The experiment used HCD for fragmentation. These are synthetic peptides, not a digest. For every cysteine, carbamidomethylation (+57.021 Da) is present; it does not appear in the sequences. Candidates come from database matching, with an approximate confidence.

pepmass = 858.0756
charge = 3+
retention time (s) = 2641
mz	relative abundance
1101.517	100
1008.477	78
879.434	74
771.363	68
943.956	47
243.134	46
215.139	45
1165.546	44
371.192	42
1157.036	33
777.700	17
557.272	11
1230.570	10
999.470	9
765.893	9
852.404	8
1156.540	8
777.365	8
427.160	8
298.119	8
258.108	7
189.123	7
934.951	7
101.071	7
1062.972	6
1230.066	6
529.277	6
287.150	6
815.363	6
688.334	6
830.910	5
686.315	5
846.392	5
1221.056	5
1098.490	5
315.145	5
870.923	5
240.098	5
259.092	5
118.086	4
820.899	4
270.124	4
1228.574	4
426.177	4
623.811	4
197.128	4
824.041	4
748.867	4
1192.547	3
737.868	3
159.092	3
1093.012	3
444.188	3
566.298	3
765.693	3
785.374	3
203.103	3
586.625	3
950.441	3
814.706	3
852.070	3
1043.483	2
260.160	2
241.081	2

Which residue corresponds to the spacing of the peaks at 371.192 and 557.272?
A residue mass of 186.079, that of tryptophan (W), matches the observed gap of 186.080.

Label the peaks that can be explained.
118.086,y1 +V
189.123,y2 +A
566.298,y9++
623.811,y10++ +D
688.334,y11++ +E
737.868,y12++ +V
830.910,y13++ +W
879.434,y14++ +P
943.956,y15++ +E
1008.477,y16++ +E
1101.517,y17++ +W
1165.546,y18++ +Q
777.365,y18+++
1230.066,y19++ +E
243.134,b2 +LE
371.192,b3 +Q
557.272,b4 +W
686.315,b5 +E
815.363,b6 +E
1098.490,b8 +PW
1192.547,b18++
870.923,y14-NH3++
934.951,y15-H2O++
999.470,y16-H2O++
1093.012,y17-NH3++
1156.540,y18-H2O++
1157.036,y18-NH3++
1221.056,y19-H2O++
215.139,a2
529.277,a4
852.070,prec-H2O+++
852.404,prec-NH3+++
240.098,internal-EQ-H2O
241.081,internal-EE-H2O
258.108,internal-EQ
259.092,internal-EE
287.150,internal-QW-CO
315.145,internal-QW
426.177,internal-EQW-H2O
444.188,internal-EQW
101.071,immonium Q
159.092,immonium W
777.700,y18+++ isotope
1230.570,y19++ isotope

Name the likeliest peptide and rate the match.
- LEQWEEPWVEDRERPEFQAV | 0.99